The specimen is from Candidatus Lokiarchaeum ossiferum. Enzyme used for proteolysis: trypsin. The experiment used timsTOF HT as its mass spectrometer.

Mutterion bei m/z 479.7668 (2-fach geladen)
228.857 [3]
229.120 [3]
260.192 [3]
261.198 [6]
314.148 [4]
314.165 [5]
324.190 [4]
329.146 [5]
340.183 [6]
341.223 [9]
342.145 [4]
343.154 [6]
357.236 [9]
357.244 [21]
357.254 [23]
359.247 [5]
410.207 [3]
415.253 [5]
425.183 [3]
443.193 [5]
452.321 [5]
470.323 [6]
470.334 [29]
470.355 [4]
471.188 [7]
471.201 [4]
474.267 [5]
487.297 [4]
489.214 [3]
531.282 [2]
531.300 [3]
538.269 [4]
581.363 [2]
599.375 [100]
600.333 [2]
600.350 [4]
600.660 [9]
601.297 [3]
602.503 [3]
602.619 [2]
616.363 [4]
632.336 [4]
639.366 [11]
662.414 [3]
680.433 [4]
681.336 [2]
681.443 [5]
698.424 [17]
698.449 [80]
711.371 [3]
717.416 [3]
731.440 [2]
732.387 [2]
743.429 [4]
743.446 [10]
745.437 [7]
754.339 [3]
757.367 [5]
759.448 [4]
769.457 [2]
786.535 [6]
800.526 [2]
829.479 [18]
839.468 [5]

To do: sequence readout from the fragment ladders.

Precursor (2+) at m/z 479.7668: neutral mass 957.519 Da.

Here is the y series, read from the C-terminus and starting from water plus a proton (19.018):
y2 260.192: +241.174 = a gap that may be K + L/I (this step gives no order)
y3 357.254: +97.062 = P
y4 470.334: +113.080 = L/I
y5 599.375: +129.041 = E
y6 698.449: +99.074 = V
y7 829.479: +131.030 = M
Going from the last y ion to the whole peptide (MH+): 129.05 = E

Result: EMVELP{241.174}, incomplete where a mass is shown. Read L as L or I.

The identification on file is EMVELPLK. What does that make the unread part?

LK accounts for the 241.174 gap (calc. 241.179).
Its calculated mass is 957.521 Da, and the precursor gives 957.519.

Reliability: 99%
Peak labels: int. VE 229.120 | y2+ 260.192 | b3-H2O+ 342.145 | y3+ 357.254 | y7++ 415.253 | y4-H2O+ 452.321 | y4+ 470.334 | b4-H2O+ 471.188 | y5-H2O+ 581.363 | y5+ 599.375 | y6-H2O+ 680.433 | b6-H2O+ 681.336 | y6+ 698.449 | y7+ 829.479